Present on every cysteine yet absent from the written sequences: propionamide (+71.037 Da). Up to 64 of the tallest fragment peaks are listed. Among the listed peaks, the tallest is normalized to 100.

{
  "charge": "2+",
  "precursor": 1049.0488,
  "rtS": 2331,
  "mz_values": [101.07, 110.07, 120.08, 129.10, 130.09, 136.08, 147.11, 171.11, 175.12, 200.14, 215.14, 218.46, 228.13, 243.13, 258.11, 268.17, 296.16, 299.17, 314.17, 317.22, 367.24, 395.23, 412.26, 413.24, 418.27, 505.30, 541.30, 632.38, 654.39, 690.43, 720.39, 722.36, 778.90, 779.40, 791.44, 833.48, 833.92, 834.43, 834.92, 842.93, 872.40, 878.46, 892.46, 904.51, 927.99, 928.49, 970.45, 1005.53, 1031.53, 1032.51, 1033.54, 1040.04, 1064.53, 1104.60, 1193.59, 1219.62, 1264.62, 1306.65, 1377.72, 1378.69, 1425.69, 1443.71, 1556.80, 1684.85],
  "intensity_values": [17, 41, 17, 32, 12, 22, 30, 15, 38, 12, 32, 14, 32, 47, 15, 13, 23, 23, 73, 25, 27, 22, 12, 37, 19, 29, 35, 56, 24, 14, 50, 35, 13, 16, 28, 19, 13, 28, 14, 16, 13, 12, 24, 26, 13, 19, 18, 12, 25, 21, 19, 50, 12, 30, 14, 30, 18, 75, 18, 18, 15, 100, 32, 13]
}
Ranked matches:
1. ELAVQIHSDAEALSQSTGLK - very high, 99%
Modified residues: none | Elemental formula: C89H149N25O33 | Intensity explained: 78% | Cleavages seen: 16 of 19 | Residues the ladder does not order: E1-L2, S14-Q15, G18-L19
Fragment assignments: y1 at 147.11, y3 at 317.22, y4 at 418.27, y5 at 505.30, y7 at 720.39, y8 at 833.48, y9 at 904.51, y10 at 1033.54, y11 at 1104.60, y12 at 1219.62, y13 at 1306.65, y14 at 1443.71, y14 2+ at 722.36, y15 at 1556.80, y15 2+ at 778.90, y16 at 1684.85, y16 2+ at 842.93, y17 2+ at 892.46, y18 2+ at 927.99, b2 at 243.13, b3 at 314.17, b4 at 413.24, b5 at 541.30, b6 at 654.39, b7 at 791.44, b8 at 878.46, b10 at 1064.53, b11 at 1193.59, b12 at 1264.62, b13 at 1377.72, y1-H2O at 129.10, y1-NH3 at 130.09, y14-H2O at 1425.69, y16-H2O 2+ at 833.92, b3-H2O at 296.16, b4-H2O at 395.23, a2 at 215.14, prec-H2O 2+ at 1040.04, internal-AV at 171.11, internal-VQ-CO at 200.14, internal-VQ at 228.13, internal-AVQ at 299.17, internal-LAVQ at 412.26, immonium Q at 101.07, immonium H at 110.07, y15 2+ isotope at 779.40, y18 2+ isotope at 928.49

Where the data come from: The protease used was trypsin. Analysis was carried out on Q Exactive.